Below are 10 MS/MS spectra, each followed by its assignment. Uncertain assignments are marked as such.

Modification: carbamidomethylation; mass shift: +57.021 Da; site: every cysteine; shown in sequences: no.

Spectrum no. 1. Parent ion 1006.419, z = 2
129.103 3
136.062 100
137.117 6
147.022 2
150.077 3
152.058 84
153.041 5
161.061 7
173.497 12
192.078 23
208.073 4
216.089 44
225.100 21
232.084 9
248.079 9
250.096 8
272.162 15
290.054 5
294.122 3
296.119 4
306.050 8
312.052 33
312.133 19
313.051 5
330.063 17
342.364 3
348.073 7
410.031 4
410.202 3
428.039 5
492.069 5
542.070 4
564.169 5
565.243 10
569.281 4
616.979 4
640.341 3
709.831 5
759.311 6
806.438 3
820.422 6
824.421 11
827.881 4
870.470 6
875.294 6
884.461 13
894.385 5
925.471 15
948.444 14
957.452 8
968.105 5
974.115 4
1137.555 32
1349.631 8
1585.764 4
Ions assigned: no assignments
Sequences that fit: none found

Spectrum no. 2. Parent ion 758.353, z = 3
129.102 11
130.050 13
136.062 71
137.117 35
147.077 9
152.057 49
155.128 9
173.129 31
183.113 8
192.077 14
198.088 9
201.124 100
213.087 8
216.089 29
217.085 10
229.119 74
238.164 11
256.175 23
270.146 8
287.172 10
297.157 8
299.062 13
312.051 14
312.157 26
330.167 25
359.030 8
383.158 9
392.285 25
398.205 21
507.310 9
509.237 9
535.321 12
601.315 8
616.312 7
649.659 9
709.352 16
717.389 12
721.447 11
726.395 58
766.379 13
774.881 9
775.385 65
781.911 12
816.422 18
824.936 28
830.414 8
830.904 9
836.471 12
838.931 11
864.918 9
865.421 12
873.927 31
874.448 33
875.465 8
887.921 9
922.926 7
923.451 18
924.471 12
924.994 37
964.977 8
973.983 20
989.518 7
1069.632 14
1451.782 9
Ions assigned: 155.13 [y1 +K(+8.01)] | 256.18 [y2 +T] | 392.29 [y3 +K(+8.01)] | 507.31 [y4 +D] | 721.45 [y6 +TI] | 836.47 [y7 +D] | 1069.63 [y9 +PK(+8.01)] | 535.32 [y9++] | 775.39 [y13++] | 229.12 [b2 +VE] | 330.17 [b3 +T] | 137.12 [y1-H2O] | 238.16 [y2-H2O] | 1451.78 [y13-H3PO4] | 726.40 [y13-H3PO4++] | 766.38 [y13-H2O++] | 830.41 [y14-H2O++] | 830.90 [y14-NH3++] | 873.93 [y15-H3PO4++] | 923.45 [y16-H3PO4++] | 973.98 [y17-H3PO4++] | 312.16 [b3-H2O] | 201.12 [a2] | 217.09 [SE internal]
Sequences that fit:
1. VETVS(+79.97)QPSES(+79.97)PK(+8.01)DTIDK(+8.01)TK(+8.01), probability 0.80
2. VETVS(+79.97)QPS(+79.97)ESPK(+8.01)DTIDK(+8.01)TK(+8.01), probability 0.15
Too few site-determining ions to place the modification firmly.

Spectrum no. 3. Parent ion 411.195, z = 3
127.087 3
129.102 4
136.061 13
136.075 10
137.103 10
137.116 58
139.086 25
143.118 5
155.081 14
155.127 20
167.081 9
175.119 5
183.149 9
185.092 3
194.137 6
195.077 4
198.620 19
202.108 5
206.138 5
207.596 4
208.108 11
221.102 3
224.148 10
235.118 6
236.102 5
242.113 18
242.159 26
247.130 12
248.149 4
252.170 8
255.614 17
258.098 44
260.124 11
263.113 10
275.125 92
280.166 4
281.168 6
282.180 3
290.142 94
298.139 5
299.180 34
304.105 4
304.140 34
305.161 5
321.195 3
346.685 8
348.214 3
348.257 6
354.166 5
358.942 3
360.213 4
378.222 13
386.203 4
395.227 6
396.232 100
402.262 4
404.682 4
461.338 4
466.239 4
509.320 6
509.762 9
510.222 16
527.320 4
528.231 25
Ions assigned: 155.13 [y1 +K(+8.01)] | 242.16 [y2 +S] | 299.18 [y3 +G] | 396.23 [y4 +P] | 198.62 [y4++] | 509.32 [y5 +L] | 275.13 [b2 +HH] | 137.12 [y1-H2O] | 224.15 [y2-H2O] | 281.17 [y3-H2O] | 378.22 [y4-H2O] | 354.17 [b3-H2O] | 221.10 [b4-H2O++] | 528.23 [b5-H3PO4] | 247.13 [a2] | 242.11 [PGS internal]
Sequences that fit:
1. HHPSS(+79.97)PLPGSK(+8.01), probability 0.55
2. HHPS(+79.97)SPLPGSK(+8.01), probability 0.45
Too few site-determining ions to place the modification firmly.

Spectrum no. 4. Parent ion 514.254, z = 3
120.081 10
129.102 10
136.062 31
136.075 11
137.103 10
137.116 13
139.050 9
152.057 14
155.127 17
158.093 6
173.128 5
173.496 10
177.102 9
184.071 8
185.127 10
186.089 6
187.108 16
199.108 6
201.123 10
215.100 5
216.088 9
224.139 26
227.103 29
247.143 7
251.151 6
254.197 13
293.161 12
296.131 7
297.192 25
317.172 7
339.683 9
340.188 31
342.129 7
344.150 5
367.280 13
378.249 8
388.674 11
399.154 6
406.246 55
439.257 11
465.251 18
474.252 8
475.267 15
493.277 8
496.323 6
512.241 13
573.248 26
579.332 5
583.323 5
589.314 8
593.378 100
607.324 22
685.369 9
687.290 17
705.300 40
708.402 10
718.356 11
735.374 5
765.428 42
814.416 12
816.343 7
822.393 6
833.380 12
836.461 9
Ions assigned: 155.13 [y1 +K(+8.01)] | 254.20 [y2 +V] | 367.28 [y3 +I] | 496.32 [y4 +E] | 593.38 [y5 +P] | 297.19 [y5++] | 708.40 [y6 +D] | 765.43 [y7 +G] | 836.46 [y8 +A] | 224.14 [b2 +R(+10.01)G] | 296.13 [b5++ +S(+79.97)LS] | 705.30 [b6 +N] | 388.67 [b7++ +A] | 137.12 [y1-H2O] | 293.16 [b3-H3PO4] | 406.25 [b4-H3PO4] | 493.28 [b5-H3PO4] | 573.25 [b5-H2O] | 247.14 [b5-H3PO4++] | 607.32 [b6-H3PO4] | 687.29 [b6-H2O] | 344.15 [b6-H2O++] | 339.68 [b7-H3PO4++] | 735.37 [b8-H3PO4] | 816.34 [b8-NH3] | 158.09 [NA-CO internal] | 173.13 [LS-CO internal] | 186.09 [NA internal] | 199.11 [PE-CO internal] | 201.12 [LS internal] | 227.10 [PE internal] | 340.19 [PEI internal] | 342.13 [DPE internal] | 399.15 [GDPE internal] | 439.26 [PEIV internal]
Sequences that fit:
1. R(+10.01)GS(+79.97)LSNAGDPEIVK(+8.01), probability 0.98
Chemical formula: C48[13C]12H104N13[15N]6O25P

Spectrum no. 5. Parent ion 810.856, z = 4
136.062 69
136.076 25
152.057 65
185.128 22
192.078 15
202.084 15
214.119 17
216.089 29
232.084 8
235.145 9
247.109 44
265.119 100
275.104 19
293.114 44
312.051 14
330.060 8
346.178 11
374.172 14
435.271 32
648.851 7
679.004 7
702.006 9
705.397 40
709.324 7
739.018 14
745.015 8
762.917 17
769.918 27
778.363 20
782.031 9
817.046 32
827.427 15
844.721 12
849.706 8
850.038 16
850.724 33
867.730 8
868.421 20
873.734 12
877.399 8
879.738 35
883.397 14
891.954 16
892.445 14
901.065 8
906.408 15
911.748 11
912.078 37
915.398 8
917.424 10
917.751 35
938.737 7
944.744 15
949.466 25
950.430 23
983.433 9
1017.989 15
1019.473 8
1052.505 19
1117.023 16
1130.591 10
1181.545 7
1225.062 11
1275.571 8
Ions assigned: 185.13 [y1 +R(+10.01)] | 435.27 [y3 +LH] | 1130.59 [y9] | 648.85 [y10++ +R(+10.01)] | 705.40 [y11++ +I] | 769.92 [y12++ +E] | 827.43 [y13++ +D] | 891.95 [y14++ +E] | 949.47 [y15++ +D] | 1017.99 [y16++ +H] | 679.00 [y16+++] | 849.71 [y20+++] | 883.40 [y21+++ +T] | 950.43 [y23+++ +NS] | 983.43 [y24+++ +V] | 293.11 [b2 +EY] | 1052.51 [y17-H3PO4++] | 1117.02 [y18-H3PO4++] | 1181.55 [y19-H3PO4++] | 1225.06 [y20-H3PO4++] | 1275.57 [y21-H3PO4++] | 275.10 [b2-H2O] | 374.17 [b3-H2O] | 265.12 [a2] | 202.08 [NS internal] | 214.12 [VN internal] | 136.08 [imm. Y] | 850.04 [y20+++ isotope] | 892.45 [y14++ isotope]
Sequences that fit:
1. EYVNSTSEES(+79.97)HDEDEIR(+10.01)PVQQQDLHR(+10.01), probability 0.95
Chemical formula: C117[13C]12H199N32[15N]8O55P

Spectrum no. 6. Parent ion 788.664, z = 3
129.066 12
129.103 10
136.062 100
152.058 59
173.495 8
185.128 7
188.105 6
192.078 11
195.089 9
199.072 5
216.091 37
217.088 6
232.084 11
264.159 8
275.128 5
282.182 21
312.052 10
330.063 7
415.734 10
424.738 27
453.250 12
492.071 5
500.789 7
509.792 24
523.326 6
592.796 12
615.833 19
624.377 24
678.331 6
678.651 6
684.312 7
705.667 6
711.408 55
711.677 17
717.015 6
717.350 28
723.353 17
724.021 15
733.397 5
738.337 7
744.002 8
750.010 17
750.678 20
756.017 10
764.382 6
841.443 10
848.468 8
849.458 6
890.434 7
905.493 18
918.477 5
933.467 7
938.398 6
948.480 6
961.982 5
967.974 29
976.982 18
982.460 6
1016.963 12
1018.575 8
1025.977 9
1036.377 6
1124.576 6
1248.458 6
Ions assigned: 185.13 [y1 +R(+10.01)] | 282.18 [y2 +P] | 523.33 [y4 +QI] | 624.38 [y5 +T] | 711.41 [y6 +S] | 848.47 [y7 +H] | 424.74 [y7++] | 905.49 [y8 +G] | 453.25 [y8++] | 1018.58 [y9 +L] | 509.79 [y9++] | 615.83 [y11++ +PD] | 890.43 [y15++] | 415.73 [y7-H2O++] | 500.79 [y9-H2O++] | 733.40 [y13-H3PO4++] | 841.44 [y15-H3PO4++] | 982.46 [y17-H3PO4++] | 1025.98 [y18-H3PO4++] | 199.07 [b2-NH3] | 1036.38 [b9-H3PO4] | 1248.46 [b11-H3PO4] | 188.11 [a2] | 756.02 [precursor-H3PO4+++] | 195.09 [GH internal] | 217.09 [SE internal] | 849.46 [y7 isotope]
Sequences that fit:
1. TNSS(+79.97)DSER(+10.01)S(+79.97)PDLGHSTQIPR(+10.01), probability 0.70
2. TNS(+79.97)SDSER(+10.01)S(+79.97)PDLGHSTQIPR(+10.01), probability 0.20
Too few site-determining ions to place the modification firmly.

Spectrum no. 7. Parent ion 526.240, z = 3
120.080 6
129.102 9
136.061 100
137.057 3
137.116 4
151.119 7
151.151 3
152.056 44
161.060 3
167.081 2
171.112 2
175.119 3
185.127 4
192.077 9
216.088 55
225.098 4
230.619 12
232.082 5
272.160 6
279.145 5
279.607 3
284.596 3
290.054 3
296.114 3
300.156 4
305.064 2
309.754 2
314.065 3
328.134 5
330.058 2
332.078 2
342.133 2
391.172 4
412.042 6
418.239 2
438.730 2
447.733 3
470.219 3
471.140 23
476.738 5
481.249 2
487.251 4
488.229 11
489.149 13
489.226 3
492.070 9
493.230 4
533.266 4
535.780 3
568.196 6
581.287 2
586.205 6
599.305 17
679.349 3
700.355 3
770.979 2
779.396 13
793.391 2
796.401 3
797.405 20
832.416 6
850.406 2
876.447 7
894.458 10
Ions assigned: 185.13 [y1 +R(+10.01)] | 272.16 [y2 +S] | 599.31 [y5 +PTE] | 300.16 [y5++] | 700.36 [y6 +T] | 797.41 [y7 +P] | 894.46 [y8 +P] | 447.73 [y8++] | 305.06 [b2 +HS(+79.97)] | 489.15 [b4 +PS] | 586.21 [b5 +P] | 342.13 [b6++ +P] | 876.45 [y8-H2O] | 438.73 [y8-H2O++] | 487.25 [y9-H2O++] | 535.78 [y10-H2O++] | 391.17 [b4-H3PO4] | 471.14 [b4-H2O] | 488.23 [b5-H3PO4] | 568.20 [b5-H2O] | 489.23 [b5-H3PO4 isotope]
Sequences that fit:
1. HS(+79.97)PSPPPPTPTESR(+10.01), probability 0.80
2. HSPS(+79.97)PPPPTPTESR(+10.01), probability 0.15
Too few site-determining ions to place the modification firmly.

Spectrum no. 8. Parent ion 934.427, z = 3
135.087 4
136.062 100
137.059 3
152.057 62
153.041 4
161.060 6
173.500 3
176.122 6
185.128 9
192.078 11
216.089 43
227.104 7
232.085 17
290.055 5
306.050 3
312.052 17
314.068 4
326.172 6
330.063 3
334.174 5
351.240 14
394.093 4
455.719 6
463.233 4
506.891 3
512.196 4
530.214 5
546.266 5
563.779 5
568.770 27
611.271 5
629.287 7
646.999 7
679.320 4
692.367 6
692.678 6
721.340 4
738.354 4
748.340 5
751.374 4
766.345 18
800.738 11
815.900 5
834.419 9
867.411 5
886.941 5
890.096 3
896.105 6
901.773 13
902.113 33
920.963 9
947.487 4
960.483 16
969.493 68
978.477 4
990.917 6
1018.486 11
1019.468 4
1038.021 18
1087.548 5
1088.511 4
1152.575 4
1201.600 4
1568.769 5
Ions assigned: no assignments
Sequences that fit: unknown

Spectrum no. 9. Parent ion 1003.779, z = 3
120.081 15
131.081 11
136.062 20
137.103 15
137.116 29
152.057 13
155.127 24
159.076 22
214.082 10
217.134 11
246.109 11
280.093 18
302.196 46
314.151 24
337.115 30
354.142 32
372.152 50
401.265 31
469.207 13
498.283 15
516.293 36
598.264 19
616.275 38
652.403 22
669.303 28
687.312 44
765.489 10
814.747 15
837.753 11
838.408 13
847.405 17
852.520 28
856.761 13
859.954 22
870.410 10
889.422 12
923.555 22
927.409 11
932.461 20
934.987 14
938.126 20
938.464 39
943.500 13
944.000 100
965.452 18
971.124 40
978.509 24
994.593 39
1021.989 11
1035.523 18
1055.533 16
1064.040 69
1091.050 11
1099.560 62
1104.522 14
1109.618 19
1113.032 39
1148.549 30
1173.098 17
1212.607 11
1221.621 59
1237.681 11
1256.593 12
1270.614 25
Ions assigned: 155.13 [y1 +K(+8.01)] | 302.20 [y2 +F] | 401.27 [y3 +V] | 516.29 [y4 +D] | 652.40 [y5 +K(+8.01)] | 765.49 [y6 +L] | 852.52 [y7 +S] | 923.56 [y8 +A] | 994.59 [y9 +A] | 1109.62 [y10 +D] | 1237.68 [y11 +Q] | 859.95 [y15++] | 944.00 [y17++ +PA] | 1113.03 [y20++ +GNS(+79.97)] | 1148.55 [y21++ +A] | 1270.61 [y23++ +PF] | 159.08 [b2 +TG] | 246.11 [b3 +S] | 137.12 [y1-H2O] | 498.28 [y4-H2O] | 934.99 [y17-H2O++] | 978.51 [y18-H3PO4++] | 1035.52 [y19-H3PO4++] | 1064.04 [y20-H3PO4++] | 1104.52 [y20-NH3++] | 1099.56 [y21-H3PO4++] | 1173.10 [y22-H3PO4++] | 1221.62 [y23-H3PO4++] | 372.15 [b5-H3PO4] | 469.21 [b6-H3PO4] | 616.28 [b7-H3PO4] | 687.31 [b8-H3PO4] | 131.08 [a2] | 971.12 [precursor-H3PO4+++] | 120.08 [imm. F]
Sequences that fit:
1. TGSGS(+79.97)PFAGNS(+79.97)PAR(+10.01)EGEQDAASLK(+8.01)DVFK(+8.01), probability 0.95
Chemical formula: C102[13C]18H189N27[15N]8O50P2

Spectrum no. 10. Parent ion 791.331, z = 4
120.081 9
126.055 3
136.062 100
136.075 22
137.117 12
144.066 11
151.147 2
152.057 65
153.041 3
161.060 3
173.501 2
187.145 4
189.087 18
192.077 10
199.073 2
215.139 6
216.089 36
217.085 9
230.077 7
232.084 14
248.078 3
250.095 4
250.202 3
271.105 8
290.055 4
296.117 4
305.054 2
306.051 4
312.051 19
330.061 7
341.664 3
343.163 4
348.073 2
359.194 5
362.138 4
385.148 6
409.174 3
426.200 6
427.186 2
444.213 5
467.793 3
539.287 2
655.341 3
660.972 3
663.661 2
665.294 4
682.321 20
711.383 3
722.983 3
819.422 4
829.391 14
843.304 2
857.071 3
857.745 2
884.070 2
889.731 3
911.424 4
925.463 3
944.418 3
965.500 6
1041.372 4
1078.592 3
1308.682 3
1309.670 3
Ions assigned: 271.11 [y2 +HD] | 385.15 [y3 +N] | 682.32 [y6 +PSI] | 341.66 [y6++] | 829.39 [y7 +F] | 965.50 [y8 +K(+8.01)] | 1078.59 [y9 +L] | 1308.68 [y11 +TE] | 711.38 [y12++ +I] | 819.42 [y14++ +SE] | 925.46 [y16++ +PD] | 217.09 [b2 +DT] | 665.29 [y6-NH3] | 199.07 [b2-H2O] | 362.14 [b3-H2O] | 409.17 [b7-H3PO4++] | 1041.37 [b9-H2O] | 189.09 [a2] | 120.08 [imm. F] | 136.08 [imm. Y] | 1309.67 [y11 isotope]
Sequences that fit:
1. DTYSDR(+10.01)S(+79.97)GSSS(+79.97)PDSEITELK(+8.01)FPSINHD, probability 0.25
2. DTYS(+79.97)DR(+10.01)SGSSS(+79.97)PDSEITELK(+8.01)FPSINHD, probability 0.15
3. DTYSDR(+10.01)S(+79.97)GS(+79.97)SSPDSEITELK(+8.01)FPSINHD, probability 0.10
4. DTYSDR(+10.01)SGS(+79.97)SS(+79.97)PDSEITELK(+8.01)FPSINHD, probability 0.10
Too few site-determining ions to place the modification firmly.

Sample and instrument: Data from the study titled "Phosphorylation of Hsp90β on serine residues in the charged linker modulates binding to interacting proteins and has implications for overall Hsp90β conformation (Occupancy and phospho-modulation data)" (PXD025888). Sample organism: Homo sapiens. For these measurements the instrument was Orbitrap Fusion.